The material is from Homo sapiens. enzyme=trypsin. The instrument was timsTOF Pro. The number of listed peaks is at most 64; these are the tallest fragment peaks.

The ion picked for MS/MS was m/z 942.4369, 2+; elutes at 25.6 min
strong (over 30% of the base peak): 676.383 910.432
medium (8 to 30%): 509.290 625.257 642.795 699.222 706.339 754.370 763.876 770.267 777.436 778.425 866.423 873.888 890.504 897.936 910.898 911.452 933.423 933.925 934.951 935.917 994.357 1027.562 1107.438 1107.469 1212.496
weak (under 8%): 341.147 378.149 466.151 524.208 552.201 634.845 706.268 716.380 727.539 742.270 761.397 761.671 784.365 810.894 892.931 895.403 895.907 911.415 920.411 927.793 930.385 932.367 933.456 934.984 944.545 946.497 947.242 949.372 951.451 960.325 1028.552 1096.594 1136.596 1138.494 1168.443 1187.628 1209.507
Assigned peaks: none made
First choice: no reliable match
Neutral mass: 1882.859 Da